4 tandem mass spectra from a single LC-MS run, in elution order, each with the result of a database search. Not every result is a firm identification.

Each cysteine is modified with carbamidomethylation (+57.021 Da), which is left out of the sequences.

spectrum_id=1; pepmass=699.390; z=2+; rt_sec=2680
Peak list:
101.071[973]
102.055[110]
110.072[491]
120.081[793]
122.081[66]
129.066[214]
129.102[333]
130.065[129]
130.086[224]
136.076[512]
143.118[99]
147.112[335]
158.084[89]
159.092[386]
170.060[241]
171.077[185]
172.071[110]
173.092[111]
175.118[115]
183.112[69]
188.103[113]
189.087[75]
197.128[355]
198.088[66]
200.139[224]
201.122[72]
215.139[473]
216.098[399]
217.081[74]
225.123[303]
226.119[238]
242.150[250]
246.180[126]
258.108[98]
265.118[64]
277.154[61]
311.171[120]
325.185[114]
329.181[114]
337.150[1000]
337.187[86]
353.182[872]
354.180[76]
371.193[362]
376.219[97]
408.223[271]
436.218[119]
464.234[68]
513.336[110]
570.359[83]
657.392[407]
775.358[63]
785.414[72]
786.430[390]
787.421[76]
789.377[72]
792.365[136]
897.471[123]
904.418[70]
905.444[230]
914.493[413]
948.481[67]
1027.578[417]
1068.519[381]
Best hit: Q(deam)LQLQESGPGLVK
Match probability: 0.50
Not ruled out: QLQ(deam)LQESGPGLVK (prob. 0.40); something else (prob. 0.10)
The site of the modification is ambiguous.
Protein match: Immunoglobulin heavy variable 4-39 (IGHV4-39, P01824)
Observed mass: 1396.765 Da
Annotated peaks (best match):
| m/z | ion |
|---|---|
| 101.07 | immonium Q |
| 353.18 | b3-H2O |
| 215.14 | a2 |
| 1027.58 | y10 |
| 914.49 | y9 |
| 657.39 | y7 |
| 786.43 | y8 |
| 371.19 | b3 |
| 147.11 | y1 |
| 129.10 | y1-H2O |
| 225.12 | b2-H2O |
| 130.09 | y1-NH3 |
| 246.18 | y2 |
| 897.47 | y9-NH3 |
| 325.19 | int GPGL |
| 513.34 | y5 |
| 102.06 | a1 |
| 570.36 | y6 |

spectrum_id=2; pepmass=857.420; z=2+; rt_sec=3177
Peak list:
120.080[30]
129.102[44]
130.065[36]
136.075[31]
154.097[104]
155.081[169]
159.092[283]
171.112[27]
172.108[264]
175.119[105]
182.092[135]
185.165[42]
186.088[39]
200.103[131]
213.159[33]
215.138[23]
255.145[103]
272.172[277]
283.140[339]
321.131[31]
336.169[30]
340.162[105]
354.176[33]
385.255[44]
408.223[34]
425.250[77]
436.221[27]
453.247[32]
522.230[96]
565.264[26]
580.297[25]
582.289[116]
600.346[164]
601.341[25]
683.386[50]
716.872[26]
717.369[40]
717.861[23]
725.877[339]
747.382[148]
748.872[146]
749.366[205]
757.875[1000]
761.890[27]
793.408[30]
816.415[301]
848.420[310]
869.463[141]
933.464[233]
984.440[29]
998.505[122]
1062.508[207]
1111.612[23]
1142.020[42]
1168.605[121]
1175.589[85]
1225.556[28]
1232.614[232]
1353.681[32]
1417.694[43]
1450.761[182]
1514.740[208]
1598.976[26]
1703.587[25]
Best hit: QAPGQGLEWM(ox)GIINPS
Match probability: 0.95
PTMs: oxidation on M10
Calculated monoisotopic mass: 1712.8192 Da
Intensity explained: 39%
Protein match: Immunoglobulin heavy variable 1-46 (IGHV1-46, P01743)
Observed mass: 1712.825 Da
Annotated peaks:
| m/z | ion |
|---|---|
| 848.42 | prec-H2O^2+ |
| 159.09 | immonium W |
| 172.11 | a2 |
| 933.46 | y8 |
| 1232.61 | y11 |
| 1514.74 | y14 |
| 1062.51 | y9 |
| 600.35 | y6 |
| 747.38 | y7 |
| 869.46 | y8-CH4SO |
| 182.09 | b2-H2O |
| 200.10 | b2 |
| 998.51 | y9-CH4SO |
| 522.23 | b6-NH3 |
| 1175.59 | y10 |
| 683.39 | y7-CH4SO |
| 1417.69 | y13 |
| 354.18 | b4 |
| 336.17 | b4-H2O |

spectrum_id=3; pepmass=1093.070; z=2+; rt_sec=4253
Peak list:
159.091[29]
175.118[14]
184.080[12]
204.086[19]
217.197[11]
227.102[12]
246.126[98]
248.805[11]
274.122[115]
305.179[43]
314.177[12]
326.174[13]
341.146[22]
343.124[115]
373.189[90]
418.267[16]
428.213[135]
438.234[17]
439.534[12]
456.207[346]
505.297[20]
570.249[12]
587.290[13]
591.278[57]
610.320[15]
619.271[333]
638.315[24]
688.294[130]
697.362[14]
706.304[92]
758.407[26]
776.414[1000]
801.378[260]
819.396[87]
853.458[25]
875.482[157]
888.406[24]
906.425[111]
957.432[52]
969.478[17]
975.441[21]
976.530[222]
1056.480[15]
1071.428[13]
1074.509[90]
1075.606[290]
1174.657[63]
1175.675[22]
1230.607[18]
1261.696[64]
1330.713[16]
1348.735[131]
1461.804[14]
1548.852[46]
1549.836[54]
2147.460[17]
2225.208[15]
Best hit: Q(deam)SSGLYSLSSVVTVPSSSLGTK
Match probability: 0.75
Not ruled out: QSSGLYSLSSVVTVPSSSLGTK at M+1 (prob. 0.25)
The extra dalton could be deamidation or an isotope peak.
Protein match: Immunoglobulin heavy constant gamma 4 (IGHG4, P01861)
Observed mass: 2184.125 Da
Annotated peaks (best match):
| m/z | ion |
|---|---|
| 776.41 | y8 |
| 456.21 | b5-H2O |
| 619.27 | b6-H2O |
| 1075.61 | y11 |
| 976.53 | y10 |
| 875.48 | y9 |
| 1348.74 | y14 |
| 343.12 | b4-H2O |
| 906.43 | b9-H2O |
| 706.30 | b7-H2O |
| 819.40 | b8-H2O |
| 1261.70 | y13 |
| 1174.66 | y12 |
| 1548.85 | y16 |
| 305.18 | y3 |
| 758.41 | y8-H2O |
| 505.30 | y5 |
| 418.27 | y4 |
| 1330.71 | y14-H2O |
| 1461.80 | y15 |

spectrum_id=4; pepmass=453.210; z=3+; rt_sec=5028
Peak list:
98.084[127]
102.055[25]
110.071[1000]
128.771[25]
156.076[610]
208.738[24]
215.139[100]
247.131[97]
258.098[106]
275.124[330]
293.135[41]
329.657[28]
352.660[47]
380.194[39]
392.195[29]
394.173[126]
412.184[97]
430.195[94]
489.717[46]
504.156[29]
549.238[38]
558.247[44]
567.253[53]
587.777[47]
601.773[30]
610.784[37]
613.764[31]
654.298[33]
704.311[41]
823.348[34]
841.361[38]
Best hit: (carb)-REDLPHHHHH
Match probability: 0.90
PTMs: carbamylation on the N-terminus
Calculated monoisotopic mass: 1356.6184 Da
Intensity explained: 70%
Protein match: Coiled-coil domain-containing glutamate-rich protein 2 (CCER2, I3L3R5)
Observed mass: 1356.608 Da
Annotated peaks:
| m/z | ion |
|---|---|
| 110.07 | immonium H |
| 156.08 | y1 |
| 275.12 | y2-H2O |
| 412.18 | y3-H2O |
| 430.20 | y3 |
| 567.25 | y4 |
| 352.66 | y5^2+ |
| 704.31 | y5 |
| 293.14 | y2 |
| 549.24 | y4-H2O |
| 601.77 | b9^2+ |
| 102.06 | immonium E |

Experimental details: Sample from Homo sapiens. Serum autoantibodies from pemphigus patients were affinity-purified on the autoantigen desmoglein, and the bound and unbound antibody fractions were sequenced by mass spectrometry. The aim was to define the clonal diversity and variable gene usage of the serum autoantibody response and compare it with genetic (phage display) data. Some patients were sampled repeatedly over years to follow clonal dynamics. Conditions of this sample: material: serum antibodies; extract: desmoglein affinity-purified (bound) fraction; method: LC-MS/MS, Q Exactive Plus. Fragmentation was carried out by HCD.